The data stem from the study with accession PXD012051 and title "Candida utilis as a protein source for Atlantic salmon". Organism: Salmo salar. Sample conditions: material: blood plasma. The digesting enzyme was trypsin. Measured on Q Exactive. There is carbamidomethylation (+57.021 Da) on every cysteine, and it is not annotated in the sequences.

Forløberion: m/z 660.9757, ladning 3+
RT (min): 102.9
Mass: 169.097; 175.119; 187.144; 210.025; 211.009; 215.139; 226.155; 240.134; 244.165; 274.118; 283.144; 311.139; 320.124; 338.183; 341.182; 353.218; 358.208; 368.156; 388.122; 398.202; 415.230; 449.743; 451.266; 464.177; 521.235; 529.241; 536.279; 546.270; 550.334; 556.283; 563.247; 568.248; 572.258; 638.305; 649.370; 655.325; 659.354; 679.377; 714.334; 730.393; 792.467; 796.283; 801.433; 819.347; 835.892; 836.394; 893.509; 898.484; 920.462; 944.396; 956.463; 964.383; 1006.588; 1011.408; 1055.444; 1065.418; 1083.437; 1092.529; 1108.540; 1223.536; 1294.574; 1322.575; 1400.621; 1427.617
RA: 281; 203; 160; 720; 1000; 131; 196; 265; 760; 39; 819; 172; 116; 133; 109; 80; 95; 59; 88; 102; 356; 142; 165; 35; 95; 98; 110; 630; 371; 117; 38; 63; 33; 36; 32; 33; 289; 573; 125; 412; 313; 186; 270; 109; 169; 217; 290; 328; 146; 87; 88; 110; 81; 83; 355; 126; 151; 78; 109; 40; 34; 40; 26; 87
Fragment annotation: 244.165 is y2 | 358.208 is y3 | 415.230 is y4 | 546.270 is y5 | 659.354 is y6 | 730.393 is y7 | 801.433 is y8 | 898.484 is y9 | 449.743 is y9²⁺ | 835.892 is y17²⁺ | 311.139 is b2 | 368.156 is b3 | 796.283 is b7 | 1083.437 is b10 | 1322.575 is b13 | 226.155 is y2-H2O | 341.182 is y3-NH3 | 398.202 is y4-NH3 | 529.241 is y5-NH3 | 964.383 is b9-H2O | 1065.418 is b10-H2O | 283.144 is a2 | 1055.444 is a10 | 1294.574 is a13 | 169.097 is int. PA | 240.134 is int. PAA | 353.218 is int. PAAI | 836.394 is y17²⁺ isotope
Proposed sequence: YFGSFGDVSTPAAIMGNPK plus a sodium ion in place of a proton (+21.982 Da), site not determined
Confidence in the match: 0.90
Also possible: none found
Precursor neutral mass: 1979.905 Da